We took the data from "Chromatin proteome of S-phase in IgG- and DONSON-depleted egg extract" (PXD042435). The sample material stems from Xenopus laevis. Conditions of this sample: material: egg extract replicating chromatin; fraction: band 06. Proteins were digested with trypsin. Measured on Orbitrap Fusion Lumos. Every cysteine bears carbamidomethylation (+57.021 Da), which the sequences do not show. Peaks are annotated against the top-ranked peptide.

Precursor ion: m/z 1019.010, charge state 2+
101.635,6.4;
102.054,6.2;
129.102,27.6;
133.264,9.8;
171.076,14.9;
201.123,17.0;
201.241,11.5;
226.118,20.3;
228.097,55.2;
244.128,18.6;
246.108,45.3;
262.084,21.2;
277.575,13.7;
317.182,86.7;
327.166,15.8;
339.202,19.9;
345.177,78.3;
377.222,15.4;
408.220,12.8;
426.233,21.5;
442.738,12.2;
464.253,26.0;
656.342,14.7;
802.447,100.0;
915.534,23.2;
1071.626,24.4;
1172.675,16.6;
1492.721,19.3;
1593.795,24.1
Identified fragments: y3 377.222; y4 464.253; y7 802.447; y8 915.534; y10 1071.626; y11 1172.675; y13 1492.721; y14 1593.795; b3 246.108; b4 345.177; y1-H2O 129.102; b2-H2O 171.076; b3-H2O 228.097; b4-H2O 327.166; b5-H2O 426.233; a4 317.182; internal VT 201.123; internal PQ 226.118; internal SGV 244.128; internal TC 262.084; internal LPQ 339.202; internal PQLSMV 656.342
Top hit: TSGVVTCCTGVLPQLSMVK
Estimated probability: 99%
Matched intensity: 91%
Bonds covered: 10 of 18
Precursor neutral mass: 2036.005 Da